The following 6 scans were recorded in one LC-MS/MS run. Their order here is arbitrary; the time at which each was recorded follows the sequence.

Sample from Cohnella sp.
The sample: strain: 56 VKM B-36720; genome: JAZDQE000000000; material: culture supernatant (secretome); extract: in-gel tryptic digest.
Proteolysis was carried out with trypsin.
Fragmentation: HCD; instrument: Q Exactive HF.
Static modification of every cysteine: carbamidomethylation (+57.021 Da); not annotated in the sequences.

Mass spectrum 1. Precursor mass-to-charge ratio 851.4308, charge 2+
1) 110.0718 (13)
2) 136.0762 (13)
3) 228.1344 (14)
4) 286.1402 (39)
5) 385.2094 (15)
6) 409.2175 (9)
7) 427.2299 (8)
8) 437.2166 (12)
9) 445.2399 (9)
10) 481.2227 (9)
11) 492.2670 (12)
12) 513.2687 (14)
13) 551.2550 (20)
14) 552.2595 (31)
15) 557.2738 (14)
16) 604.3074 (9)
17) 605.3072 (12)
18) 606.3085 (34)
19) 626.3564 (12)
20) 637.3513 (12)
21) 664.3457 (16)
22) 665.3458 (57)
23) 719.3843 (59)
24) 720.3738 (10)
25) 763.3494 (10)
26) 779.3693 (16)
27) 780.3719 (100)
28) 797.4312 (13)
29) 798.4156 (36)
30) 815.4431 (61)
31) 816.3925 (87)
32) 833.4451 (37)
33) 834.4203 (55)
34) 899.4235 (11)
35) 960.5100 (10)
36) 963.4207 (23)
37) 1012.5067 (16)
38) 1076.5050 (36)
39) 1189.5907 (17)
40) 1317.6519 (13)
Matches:
* ADVVQILM(+15.99)PDETQAR | confident, 99%
Peaks accounted for: y5 (604.3074); y7 (816.3925); y8 (963.4207); y9 (1076.5050); y10 (1189.5907); y11 (1317.6519); b3 (286.1402); b4 (385.2094); b5 (513.2687); b6 (626.3564); y8-CH4SO (899.4235); y9-CH4SO (1012.5067)
Elution time: 50.0 minutes

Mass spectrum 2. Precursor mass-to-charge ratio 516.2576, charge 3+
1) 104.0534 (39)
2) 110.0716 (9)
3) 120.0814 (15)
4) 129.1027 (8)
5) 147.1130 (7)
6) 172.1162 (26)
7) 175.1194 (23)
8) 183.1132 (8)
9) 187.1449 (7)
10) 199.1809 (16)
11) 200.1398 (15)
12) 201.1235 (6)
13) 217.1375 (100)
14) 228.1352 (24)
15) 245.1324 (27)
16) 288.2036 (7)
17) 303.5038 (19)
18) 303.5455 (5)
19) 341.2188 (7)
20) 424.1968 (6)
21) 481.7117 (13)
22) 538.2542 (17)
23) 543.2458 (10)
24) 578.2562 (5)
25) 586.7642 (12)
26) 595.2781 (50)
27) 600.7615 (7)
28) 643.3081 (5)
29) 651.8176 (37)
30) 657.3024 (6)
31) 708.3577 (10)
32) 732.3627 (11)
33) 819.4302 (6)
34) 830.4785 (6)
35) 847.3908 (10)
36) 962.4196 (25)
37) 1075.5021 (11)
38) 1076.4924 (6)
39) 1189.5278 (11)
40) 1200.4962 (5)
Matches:
* MLINLDDHCFIR | confident, 99%
Peaks accounted for: y1 (175.1194); y2 (288.2036); y5 (732.3627); y6 (847.3908); y6^2+ (424.1968); y7 (962.4196); y7^2+ (481.7117); y8 (1075.5021); y8^2+ (538.2542); y9^2+ (595.2781); y10^2+ (651.8176); y11^2+ (708.3577); b2 (245.1324); y9-NH3^2+ (586.7642); y10-NH3^2+ (643.3081); a2 (217.1375); int. IN-CO (200.1398); int. IN (228.1352); int. LIN (341.2188); immonium M (104.0534); immonium H (110.0716); immonium F (120.0814)
Elution time: 53.3 minutes

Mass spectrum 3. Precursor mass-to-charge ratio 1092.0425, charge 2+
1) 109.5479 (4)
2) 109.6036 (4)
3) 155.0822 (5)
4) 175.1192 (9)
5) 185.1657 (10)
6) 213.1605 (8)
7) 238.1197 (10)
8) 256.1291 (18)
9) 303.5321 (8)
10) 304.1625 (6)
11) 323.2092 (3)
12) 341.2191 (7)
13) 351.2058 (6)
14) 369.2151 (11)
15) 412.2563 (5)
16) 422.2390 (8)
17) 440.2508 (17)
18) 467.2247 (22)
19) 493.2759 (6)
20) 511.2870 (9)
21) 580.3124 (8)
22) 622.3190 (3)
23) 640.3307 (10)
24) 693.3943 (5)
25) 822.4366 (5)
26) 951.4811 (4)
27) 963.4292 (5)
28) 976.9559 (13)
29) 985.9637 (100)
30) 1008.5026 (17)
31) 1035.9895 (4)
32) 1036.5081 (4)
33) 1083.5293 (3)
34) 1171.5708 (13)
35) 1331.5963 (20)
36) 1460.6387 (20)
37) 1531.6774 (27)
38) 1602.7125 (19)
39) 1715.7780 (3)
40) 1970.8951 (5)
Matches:
* IVPGTLAAECYGEELIYER | confident, 99%
Peaks accounted for: y1 (175.1192); y2 (304.1625); y3 (467.2247); y4 (580.3124); y5 (693.3943); y6 (822.4366); y7 (951.4811); y8 (1008.5026); y9 (1171.5708); y10 (1331.5963); y11 (1460.6387); y12 (1531.6774); y13 (1602.7125); y17^2+ (985.9637); b2 (213.1605); y17-H2O^2+ (976.9559); a2 (185.1657); prec-NH3^2+ (1083.5293); int. PG (155.0822); int. PGT-H2O (238.1197); int. PGT (256.1291); int. PGTL (369.2151); int. PGTLA (440.2508); int. PGTLAA (511.2870)
Elution time: 57.4 minutes

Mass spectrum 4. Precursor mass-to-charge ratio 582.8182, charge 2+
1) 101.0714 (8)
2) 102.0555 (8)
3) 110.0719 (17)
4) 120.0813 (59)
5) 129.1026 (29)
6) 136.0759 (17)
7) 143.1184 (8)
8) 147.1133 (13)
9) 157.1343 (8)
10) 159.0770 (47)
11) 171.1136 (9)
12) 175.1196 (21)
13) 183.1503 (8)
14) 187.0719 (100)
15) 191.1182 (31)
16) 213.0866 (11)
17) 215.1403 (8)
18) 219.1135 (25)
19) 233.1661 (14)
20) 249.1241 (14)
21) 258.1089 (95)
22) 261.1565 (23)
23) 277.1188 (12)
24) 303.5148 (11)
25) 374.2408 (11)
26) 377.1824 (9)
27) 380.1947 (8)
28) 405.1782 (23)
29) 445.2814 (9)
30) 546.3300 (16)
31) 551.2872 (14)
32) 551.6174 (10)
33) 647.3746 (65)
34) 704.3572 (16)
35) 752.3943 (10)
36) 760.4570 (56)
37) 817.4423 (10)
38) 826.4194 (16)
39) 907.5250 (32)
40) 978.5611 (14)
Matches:
* DAAFITTALNK | confident, 99%
Peaks accounted for: y1 (147.1133); y2 (261.1565); y3 (374.2408); y4 (445.2814); y5 (546.3300); y6 (647.3746); y7 (760.4570); y8 (907.5250); y9 (978.5611); b2 (187.0719); b3 (258.1089); b4 (405.1782); y1-H2O (129.1026); a2 (159.0770); a4 (377.1824); int. AF-CO (191.1182); int. IT (215.1403); int. AF (219.1135); immonium F (120.0813)
Elution time: 50.0 minutes

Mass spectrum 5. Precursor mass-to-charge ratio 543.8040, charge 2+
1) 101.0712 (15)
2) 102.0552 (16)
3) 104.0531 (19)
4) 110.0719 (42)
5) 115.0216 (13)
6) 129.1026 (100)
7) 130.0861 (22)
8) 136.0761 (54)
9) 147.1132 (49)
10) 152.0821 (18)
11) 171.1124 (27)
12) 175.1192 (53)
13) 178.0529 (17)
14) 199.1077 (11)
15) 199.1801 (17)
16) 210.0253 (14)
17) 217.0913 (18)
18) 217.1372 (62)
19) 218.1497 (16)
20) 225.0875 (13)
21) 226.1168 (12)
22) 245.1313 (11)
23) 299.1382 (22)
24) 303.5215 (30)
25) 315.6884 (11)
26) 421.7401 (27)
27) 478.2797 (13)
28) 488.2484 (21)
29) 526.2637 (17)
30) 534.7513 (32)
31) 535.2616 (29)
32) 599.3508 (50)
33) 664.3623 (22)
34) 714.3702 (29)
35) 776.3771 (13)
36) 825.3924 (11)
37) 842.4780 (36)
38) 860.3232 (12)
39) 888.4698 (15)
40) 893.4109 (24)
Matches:
* MLKDPQVQK | confident, 99%
Peaks accounted for: y1 (147.1132); y5 (599.3508); y6 (714.3702); y7 (842.4780); y7^2+ (421.7401); y8^2+ (478.2797); b2 (245.1313); b4 (488.2484); y1-H2O (129.1026); y1-NH3 (130.0861); a2 (217.1372); immonium Q (101.0712); immonium M (104.0531)
Elution time: 26.4 minutes

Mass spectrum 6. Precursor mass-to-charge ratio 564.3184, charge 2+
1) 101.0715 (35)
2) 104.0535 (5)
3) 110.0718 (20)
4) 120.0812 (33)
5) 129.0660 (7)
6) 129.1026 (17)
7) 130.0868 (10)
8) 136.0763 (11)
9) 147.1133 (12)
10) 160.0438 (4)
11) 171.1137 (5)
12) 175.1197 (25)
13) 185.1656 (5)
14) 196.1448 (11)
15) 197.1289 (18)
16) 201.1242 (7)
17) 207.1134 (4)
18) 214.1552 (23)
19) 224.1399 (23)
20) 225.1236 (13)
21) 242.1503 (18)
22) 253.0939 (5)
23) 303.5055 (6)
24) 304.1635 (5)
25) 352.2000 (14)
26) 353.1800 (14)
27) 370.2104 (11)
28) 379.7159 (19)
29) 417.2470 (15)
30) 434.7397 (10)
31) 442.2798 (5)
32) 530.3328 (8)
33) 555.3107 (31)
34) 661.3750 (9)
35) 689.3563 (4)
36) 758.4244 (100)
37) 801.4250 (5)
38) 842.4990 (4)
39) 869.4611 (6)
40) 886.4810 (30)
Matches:
* QLQPMLIER | confident, 99%
Peaks accounted for: y1 (175.1197); y2 (304.1635); y3 (417.2470); y4 (530.3328); y5 (661.3750); y6 (758.4244); y6^2+ (379.7159); y7 (886.4810); b2 (242.1503); b3 (370.2104); y7-NH3 (869.4611); y7-H2O^2+ (434.7397); b2-H2O (224.1399); b2-NH3 (225.1236); b3-H2O (352.2000); b3-NH3 (353.1800); a1 (101.0715); a2 (214.1552); prec-H2O^2+ (555.3107); immonium M (104.0535)
Elution time: 45.8 minutes